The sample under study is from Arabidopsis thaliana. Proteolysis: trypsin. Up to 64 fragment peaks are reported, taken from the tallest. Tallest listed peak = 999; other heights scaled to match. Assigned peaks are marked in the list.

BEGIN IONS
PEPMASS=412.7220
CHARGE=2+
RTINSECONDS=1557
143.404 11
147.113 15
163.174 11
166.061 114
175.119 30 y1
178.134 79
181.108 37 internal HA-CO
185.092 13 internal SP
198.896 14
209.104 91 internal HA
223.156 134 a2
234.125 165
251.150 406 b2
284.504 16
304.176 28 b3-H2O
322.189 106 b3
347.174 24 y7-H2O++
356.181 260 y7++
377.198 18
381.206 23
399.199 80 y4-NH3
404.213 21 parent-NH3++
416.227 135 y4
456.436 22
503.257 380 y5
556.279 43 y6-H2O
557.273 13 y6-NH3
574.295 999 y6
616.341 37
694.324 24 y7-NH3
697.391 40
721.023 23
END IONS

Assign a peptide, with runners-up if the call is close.
LHASPSGR (0.99)

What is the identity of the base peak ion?
m/z 574.295 is due to y6, that is, the last 6 residues (ASPSGR), charge 1+.

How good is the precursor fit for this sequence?
The deviation from the calculated m/z of 412.7223 is -0.7 ppm.

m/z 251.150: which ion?
m/z 251.150 is labelled b2, which refers to the first 2 residues (LH), charge 1+.